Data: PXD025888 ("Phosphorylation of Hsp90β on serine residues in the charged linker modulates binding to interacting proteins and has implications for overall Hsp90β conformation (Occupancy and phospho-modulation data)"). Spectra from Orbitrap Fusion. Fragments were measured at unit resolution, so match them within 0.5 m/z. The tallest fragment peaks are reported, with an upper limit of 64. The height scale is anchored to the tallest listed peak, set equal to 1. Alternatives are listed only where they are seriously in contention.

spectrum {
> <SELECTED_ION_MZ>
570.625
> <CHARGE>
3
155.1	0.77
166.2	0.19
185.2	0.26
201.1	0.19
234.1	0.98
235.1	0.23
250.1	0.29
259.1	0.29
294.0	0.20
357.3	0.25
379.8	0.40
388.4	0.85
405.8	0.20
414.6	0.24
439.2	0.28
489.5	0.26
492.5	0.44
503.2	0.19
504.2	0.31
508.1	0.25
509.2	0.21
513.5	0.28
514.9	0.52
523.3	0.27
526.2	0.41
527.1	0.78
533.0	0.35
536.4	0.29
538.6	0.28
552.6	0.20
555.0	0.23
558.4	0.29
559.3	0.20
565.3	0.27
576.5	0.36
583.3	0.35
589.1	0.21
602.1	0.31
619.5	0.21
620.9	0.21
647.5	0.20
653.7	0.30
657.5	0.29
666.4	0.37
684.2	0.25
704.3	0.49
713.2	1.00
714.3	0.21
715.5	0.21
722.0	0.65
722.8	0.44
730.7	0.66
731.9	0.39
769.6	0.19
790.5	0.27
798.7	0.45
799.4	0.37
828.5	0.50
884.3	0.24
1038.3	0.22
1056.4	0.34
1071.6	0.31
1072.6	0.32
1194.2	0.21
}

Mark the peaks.
155.1 y(1)
250.1 b(2)
357.3 y(6)++
388.4 y(3)
405.8 y(7)-H2O++
414.6 y(7)++
489.5 y(4)
533.0 y(13)+++
536.4 y(9)++
558.4 y(5)-H2O
576.5 y(5)
602.1 y(10)++
657.5 y(11)-H2O++
666.4 y(11)++
713.2 y(6)
714.3 y(6) iso1
730.7 y(12)++
769.6 b(13)-H2O++
798.7 y(13)++
828.5 y(7)
1071.6 y(9)

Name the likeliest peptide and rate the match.
* IK(+8)EEMNEDHSTPK(+8)K(+8) 99%

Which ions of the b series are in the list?
b2.

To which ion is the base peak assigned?
The peak at m/z 713.2 is assigned to y(6), which represents the last 6 residues (HSTPKK), charge 1+.